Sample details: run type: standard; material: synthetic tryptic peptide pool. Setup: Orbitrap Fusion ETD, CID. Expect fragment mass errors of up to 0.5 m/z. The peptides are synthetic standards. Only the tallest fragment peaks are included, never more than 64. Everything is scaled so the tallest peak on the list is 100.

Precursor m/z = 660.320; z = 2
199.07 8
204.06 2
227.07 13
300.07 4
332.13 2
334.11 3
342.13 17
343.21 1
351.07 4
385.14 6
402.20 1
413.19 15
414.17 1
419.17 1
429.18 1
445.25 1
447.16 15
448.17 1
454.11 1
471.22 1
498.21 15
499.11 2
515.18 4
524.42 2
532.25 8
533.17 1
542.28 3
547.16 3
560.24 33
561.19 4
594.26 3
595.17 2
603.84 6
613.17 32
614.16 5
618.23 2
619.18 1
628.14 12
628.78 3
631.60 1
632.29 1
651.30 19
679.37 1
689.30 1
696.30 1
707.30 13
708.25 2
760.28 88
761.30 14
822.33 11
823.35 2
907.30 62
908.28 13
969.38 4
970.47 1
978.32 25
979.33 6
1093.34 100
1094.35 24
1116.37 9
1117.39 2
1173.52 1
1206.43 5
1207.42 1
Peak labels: [(1093.34, "y9"), (760.28, "y6"), (907.30, "y7"), (560.24, "b5"), (613.17, "y5"), (978.32, "y8"), (1094.35, "y9 M+1"), (651.30, "precursor-H2O^2"), (342.13, "b3"), (413.19, "b4"), (498.21, "y4"), (761.30, "y6 M+1"), (908.28, "y7 M+1"), (707.30, "b6"), (227.07, "b2"), (822.33, "b7"), (1116.37, "b9"), (199.07, "a2"), (532.25, "a5"), (603.84, "y10^2"), (385.14, "a4"), (979.33, "y8 M+1"), (614.16, "y5 M+1"), (1206.43, "y10"), (351.07, "y3"), (561.19, "b5 M+1"), (969.38, "b8"), (334.11, "y3-NH3"), (542.28, "b5-H2O"), (547.16, "y9^2"), (708.25, "b6 M+1"), (1117.39, "b9 M+1"), (499.11, "y4 M+1"), (204.06, "y2"), (823.35, "b7 M+1"), (414.17, "b4 M+1"), (1207.42, "y10 M+1"), (970.47, "b8 M+1")]
Possible peptides:
1) ILDAFFDFM[Oxidation]GK (secure)
Modifications: oxidation on M9
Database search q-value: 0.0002
Measured neutral mass: 1318.625 Da